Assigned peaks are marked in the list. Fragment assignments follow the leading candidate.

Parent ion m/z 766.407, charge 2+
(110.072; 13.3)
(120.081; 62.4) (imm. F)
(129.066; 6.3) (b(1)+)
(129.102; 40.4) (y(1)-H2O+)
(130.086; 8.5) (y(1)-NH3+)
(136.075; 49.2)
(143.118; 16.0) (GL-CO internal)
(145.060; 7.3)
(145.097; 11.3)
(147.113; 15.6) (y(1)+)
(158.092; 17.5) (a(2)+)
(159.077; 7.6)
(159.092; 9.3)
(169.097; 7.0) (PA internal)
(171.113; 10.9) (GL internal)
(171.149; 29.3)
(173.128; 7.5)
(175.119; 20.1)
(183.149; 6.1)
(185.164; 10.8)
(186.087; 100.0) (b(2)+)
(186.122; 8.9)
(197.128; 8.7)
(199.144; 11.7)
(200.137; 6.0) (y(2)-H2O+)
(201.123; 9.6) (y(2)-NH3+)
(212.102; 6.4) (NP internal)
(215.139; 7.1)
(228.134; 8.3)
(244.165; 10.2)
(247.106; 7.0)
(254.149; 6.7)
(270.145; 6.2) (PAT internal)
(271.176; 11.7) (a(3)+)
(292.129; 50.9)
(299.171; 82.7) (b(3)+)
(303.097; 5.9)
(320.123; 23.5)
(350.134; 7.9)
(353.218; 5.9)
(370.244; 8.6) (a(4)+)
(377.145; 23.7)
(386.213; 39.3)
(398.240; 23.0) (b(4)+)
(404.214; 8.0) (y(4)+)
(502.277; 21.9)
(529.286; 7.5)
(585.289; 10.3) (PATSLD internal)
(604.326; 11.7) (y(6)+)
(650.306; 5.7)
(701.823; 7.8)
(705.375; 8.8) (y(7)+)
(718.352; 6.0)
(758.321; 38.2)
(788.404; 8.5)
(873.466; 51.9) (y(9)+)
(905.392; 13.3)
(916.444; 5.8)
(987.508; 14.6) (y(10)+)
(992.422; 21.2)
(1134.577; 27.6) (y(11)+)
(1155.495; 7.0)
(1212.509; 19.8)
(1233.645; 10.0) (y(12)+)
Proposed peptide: (cam)-AGLVFNPATSLDAAK
Estimated confidence: 0.90
Mods: carbamidomethylation on the N-terminus | Chemical formula: C68H110N18O22 | Taxon: Phaeodactylum tricornutum | Order taken from the database: P7-A8, S10-L11, D12-A14

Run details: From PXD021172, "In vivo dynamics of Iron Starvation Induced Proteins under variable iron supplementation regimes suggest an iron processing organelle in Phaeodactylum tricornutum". Origin (species): Phaeodactylum tricornutum. Enzyme used for proteolysis: trypsin. MS/MS acquired on Q Exactive Plus.